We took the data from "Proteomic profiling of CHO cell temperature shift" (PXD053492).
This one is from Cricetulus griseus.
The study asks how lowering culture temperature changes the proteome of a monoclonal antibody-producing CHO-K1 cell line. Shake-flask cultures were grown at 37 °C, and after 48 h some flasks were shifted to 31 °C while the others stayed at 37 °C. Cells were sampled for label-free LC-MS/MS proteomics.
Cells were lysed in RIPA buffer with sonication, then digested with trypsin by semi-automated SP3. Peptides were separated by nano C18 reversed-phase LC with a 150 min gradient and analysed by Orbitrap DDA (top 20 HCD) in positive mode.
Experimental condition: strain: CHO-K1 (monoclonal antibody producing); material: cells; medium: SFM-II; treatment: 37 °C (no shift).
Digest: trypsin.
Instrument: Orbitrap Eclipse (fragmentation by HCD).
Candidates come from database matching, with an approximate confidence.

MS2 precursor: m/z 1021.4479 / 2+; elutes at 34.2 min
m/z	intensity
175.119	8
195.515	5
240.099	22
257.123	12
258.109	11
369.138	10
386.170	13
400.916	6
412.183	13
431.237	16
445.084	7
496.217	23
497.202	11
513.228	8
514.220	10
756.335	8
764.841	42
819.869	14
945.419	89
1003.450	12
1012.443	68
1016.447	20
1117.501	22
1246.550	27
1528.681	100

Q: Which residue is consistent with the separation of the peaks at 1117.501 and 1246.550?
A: Difference 129.049, in line with glutamate (E) (residue mass 129.043).

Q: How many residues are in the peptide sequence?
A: Residue count: 18.

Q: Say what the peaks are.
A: 175.119 y1; 431.237 y3; 945.419 y8; 1016.447 y9; 1117.501 y10; 1246.550 y11; 1528.681 y14; 764.841 y14 2+; 257.123 b2; 386.170 b3; 514.220 b4; 756.335 y14-NH3 2+; 819.869 y15-H2O 2+; 240.099 b2-NH3; 369.138 b3-NH3; 496.217 b4-H2O; 497.202 b4-NH3; 1012.443 prec-H2O 2+; 258.109 int QE; 412.183 int EQPG; 513.228 int PGQET

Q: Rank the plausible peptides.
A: QQEQPGQETAPC(cam)AADQQR - secure, 99%

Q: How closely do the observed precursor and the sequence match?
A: Since the calculated m/z is 1021.4532, the error works out to -5.2 ppm.

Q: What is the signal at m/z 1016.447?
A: m/z 1016.447 is y9: the last 9 residues (APCAADQQR), charge 1+.

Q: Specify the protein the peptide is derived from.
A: Lipopolysaccharide-responsive and beige-like anchor protein (Lrba, A0A9J7F2H9), residues 1280 to 1297.